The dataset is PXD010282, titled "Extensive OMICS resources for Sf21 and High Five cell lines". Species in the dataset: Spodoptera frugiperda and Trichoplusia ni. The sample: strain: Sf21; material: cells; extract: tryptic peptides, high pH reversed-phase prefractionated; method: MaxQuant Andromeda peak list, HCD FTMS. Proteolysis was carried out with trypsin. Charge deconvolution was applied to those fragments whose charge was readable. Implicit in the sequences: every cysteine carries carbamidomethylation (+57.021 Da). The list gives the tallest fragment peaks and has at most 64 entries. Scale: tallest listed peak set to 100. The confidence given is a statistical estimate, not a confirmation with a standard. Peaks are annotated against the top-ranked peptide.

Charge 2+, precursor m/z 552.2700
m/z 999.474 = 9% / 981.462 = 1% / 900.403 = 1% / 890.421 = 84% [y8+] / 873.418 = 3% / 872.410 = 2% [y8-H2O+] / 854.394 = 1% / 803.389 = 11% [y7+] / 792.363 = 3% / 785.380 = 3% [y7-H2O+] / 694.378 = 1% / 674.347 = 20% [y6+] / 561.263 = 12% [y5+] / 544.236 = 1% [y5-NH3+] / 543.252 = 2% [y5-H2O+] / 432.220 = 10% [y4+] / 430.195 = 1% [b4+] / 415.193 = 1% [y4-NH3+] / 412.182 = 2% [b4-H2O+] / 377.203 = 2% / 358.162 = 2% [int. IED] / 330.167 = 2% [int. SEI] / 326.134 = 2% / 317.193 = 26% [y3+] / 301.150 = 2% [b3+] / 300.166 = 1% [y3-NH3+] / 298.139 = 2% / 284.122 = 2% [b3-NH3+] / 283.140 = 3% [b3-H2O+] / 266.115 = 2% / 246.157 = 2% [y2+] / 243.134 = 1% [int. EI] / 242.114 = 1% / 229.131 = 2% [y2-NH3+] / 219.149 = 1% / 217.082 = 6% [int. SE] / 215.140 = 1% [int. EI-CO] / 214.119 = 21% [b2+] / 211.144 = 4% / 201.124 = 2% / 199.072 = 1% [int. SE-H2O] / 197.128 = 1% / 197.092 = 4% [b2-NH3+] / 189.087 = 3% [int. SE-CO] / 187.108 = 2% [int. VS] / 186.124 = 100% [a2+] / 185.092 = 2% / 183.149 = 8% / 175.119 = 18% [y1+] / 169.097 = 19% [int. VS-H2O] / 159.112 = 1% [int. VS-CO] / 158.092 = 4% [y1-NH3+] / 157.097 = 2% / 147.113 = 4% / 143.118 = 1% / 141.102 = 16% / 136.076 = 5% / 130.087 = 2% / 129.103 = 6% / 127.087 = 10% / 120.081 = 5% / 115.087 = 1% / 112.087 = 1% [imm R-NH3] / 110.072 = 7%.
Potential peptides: {"NVSEIEDAAR": "very strong, 99%"}
Modified residues: none; Elemental formula: C44H74N14O19; Calculated mass: 1102.5255 Da; Precursor error: -0.0 ppm; Intensity explained: 78%; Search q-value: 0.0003; Precursor neutral mass: 1102.525 Da